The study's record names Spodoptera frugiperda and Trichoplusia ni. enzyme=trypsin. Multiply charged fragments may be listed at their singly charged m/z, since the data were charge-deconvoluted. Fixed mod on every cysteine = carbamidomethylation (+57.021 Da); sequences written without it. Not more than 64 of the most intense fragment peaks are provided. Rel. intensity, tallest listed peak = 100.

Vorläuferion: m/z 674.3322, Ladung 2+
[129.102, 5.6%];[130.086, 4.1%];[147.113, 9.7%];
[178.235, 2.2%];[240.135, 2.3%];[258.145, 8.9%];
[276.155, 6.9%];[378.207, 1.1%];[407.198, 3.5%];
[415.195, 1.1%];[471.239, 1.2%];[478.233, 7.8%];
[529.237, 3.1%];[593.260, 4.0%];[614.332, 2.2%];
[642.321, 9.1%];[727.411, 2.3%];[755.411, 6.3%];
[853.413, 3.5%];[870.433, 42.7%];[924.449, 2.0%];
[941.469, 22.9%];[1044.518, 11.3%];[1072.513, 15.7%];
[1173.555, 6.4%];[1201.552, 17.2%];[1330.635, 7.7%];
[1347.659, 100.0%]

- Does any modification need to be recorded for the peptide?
  No modifications to list.

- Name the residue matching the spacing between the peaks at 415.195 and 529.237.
  Taking the difference yields 114.042, in agreement with asparagine (N), residue mass 114.043.

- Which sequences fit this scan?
  REENLIDAMEK
Reliability: 0.99

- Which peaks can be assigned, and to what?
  [(147.113, "y1"), (276.155, "y2"), (407.198, "y3"), (478.233, "y4"), (593.260, "y5"), (415.195, "b3"), (529.237, "b4"), (642.321, "b5"), (755.411, "b6"), (378.207, "b6(2+)"), (870.433, "b7"), (941.469, "b8"), (471.239, "b8(2+)"), (1072.513, "b9"), (1201.552, "b10"), (129.102, "y1-18"), (130.086, "y1-17"), (258.145, "y2-18"), (1173.555, "y10-18"), (853.413, "b7-17"), (924.449, "b8-17"), (727.411, "a6"), (1044.518, "a9"), (1347.659, "prec")]

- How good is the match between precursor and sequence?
  Error in ppm: -0.1 (calculated m/z 674.3323).

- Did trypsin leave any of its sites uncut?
  1, C-terminal to R1.

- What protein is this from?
  Uncharacterized protein LOC118277469 isoform X1 (LOC118277469, A0A9R0EX24, Spodoptera frugiperda), residues 7850 to 7860 (shared; other genes: 2).

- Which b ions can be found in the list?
  b3, b4, b5, b6, b7, b8, b9 and b10.